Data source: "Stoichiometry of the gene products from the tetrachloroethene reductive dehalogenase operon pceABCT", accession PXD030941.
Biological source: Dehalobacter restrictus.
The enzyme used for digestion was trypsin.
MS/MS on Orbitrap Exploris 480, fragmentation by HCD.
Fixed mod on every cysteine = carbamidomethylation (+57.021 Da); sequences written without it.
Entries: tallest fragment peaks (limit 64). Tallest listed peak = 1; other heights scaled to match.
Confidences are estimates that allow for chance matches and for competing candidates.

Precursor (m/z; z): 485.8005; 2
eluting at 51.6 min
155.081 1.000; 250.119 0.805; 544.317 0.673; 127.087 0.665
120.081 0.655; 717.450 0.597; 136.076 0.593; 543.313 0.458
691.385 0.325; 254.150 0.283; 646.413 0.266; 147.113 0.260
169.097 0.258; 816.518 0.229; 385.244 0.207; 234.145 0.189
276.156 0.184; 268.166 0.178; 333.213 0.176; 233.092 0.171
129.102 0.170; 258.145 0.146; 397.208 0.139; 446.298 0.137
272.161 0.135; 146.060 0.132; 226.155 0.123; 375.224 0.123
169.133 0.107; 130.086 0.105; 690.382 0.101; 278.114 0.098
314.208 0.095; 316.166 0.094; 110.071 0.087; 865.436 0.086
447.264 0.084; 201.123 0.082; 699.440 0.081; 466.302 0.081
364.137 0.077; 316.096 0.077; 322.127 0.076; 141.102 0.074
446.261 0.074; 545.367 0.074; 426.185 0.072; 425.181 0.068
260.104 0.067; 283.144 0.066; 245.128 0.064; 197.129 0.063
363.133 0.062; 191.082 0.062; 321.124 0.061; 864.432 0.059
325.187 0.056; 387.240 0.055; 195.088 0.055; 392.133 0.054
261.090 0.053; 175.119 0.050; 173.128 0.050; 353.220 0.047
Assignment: GPVATVLVSK [near certain]
Mods: none; Elemental formula: C44H79N11O13; Error: +0.6 ppm; Bond coverage: 8 of 9; Neutral mass: 969.586 Da
Annotated peaks: a2 (127.087), y1-18 (129.102), y1-17 (130.086), y1 (147.113), b2 (155.081), a3 (226.155), y2 (234.145), b3 (254.150), int. PVA (268.166), int. VAT (272.161), int. TVL (314.208), b4 (325.187), y3 (333.213), int. ATVL (385.244), y4 (446.298), y5 (545.367), y6 (646.413), y7-18 (699.440), y7 (717.450), y8 (816.518)
Another precursor seems to contribute: NYFPAVEK [z=2] - y2 (276.156), b2 (278.114), y3 (375.224), b3 (425.181), y4 (446.261), y5 (543.313), y6 (690.382)